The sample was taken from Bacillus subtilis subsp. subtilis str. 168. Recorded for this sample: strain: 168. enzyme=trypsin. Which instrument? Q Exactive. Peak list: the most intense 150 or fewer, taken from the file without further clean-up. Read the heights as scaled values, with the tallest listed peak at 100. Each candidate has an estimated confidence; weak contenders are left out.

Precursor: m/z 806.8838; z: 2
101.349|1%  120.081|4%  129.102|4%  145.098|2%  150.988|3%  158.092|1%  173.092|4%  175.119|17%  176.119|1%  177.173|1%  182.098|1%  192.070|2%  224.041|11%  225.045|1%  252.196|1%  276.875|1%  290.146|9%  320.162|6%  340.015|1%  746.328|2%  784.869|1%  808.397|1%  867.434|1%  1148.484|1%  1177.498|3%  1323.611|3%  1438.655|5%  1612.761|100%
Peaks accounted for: y1 +R at 175.119, y2 +D at 290.146, y6 at 746.328, b2 +TA at 173.092, b3 +F at 320.162, b7 at 867.434, b11 at 1323.611, b12 +D at 1438.655, y1-NH3 at 158.092, y9-NH3 at 1177.498, a2 at 145.098, p at 1612.761, immonium F at 120.081
Suggested sequence: TAFVYREPTEEDR (0.90)
Mods: none
Calculated monoisotopic mass: 1611.7529 Da
Explained intensity: 83%
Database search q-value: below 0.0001
Species: Bacillus subtilis
Observed mass: 1611.753 Da